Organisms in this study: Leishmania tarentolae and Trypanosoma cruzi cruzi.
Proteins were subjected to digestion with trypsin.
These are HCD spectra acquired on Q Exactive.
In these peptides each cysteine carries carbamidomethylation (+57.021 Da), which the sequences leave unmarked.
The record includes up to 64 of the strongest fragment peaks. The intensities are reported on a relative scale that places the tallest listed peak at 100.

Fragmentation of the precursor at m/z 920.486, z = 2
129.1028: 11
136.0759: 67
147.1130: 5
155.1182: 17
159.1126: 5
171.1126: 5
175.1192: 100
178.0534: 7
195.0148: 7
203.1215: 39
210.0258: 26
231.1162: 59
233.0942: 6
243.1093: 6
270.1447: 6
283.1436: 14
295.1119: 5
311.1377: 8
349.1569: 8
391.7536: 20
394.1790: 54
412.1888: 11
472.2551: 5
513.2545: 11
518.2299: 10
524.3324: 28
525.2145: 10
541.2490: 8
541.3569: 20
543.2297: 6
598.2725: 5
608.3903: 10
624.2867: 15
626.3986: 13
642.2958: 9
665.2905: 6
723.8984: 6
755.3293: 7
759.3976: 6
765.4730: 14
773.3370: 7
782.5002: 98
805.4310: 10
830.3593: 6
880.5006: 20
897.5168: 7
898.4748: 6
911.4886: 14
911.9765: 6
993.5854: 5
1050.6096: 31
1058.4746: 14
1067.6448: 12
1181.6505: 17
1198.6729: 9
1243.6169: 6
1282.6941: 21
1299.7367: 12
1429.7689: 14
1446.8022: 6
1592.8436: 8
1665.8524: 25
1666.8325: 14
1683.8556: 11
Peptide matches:
* VMYFTMGIDQLPLRR, 0.99
PTMs: none
Calculated monoisotopic mass: 1838.9535 Da
Backbone bonds with an ion: 9 of 14
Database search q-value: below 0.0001
Organism: Leishmania tarentolae
Explained peaks: 136.0759 -> immonium Y | 171.1126 -> int(GI) | 175.1192 -> y1 | 203.1215 -> a2 | 231.1162 -> b2 | 233.0942 -> int(TM) | 283.1436 -> int(YF-CO) | 295.1119 -> int(MY) | 311.1377 -> int(YF) | 394.1790 -> b3 | 412.1888 -> int(YFT) | 513.2545 -> a4 | 524.3324 -> y4-NH3 | 541.2490 -> b4 | 541.3569 -> y4 | 543.2297 -> int(MYFT) | 624.2867 -> b5-H2O | 642.2958 -> b5 | 723.8984 -> y12++ | 755.3293 -> b6-H2O | 765.4730 -> y6-NH3 | 773.3370 -> b6 | 782.5002 -> y6 | 805.4310 -> y13++ | 830.3593 -> b7 | 880.5006 -> y7-NH3 | 911.4886 -> precursor-H2O++ | 911.9765 -> precursor-NH3++ | 993.5854 -> y8-NH3 | 1050.6096 -> y9-NH3 | 1058.4746 -> b9 | 1181.6505 -> y10-NH3 | 1198.6729 -> y10 | 1282.6941 -> y11-NH3 | 1429.7689 -> y12-NH3 | 1446.8022 -> y12 | 1665.8524 -> b14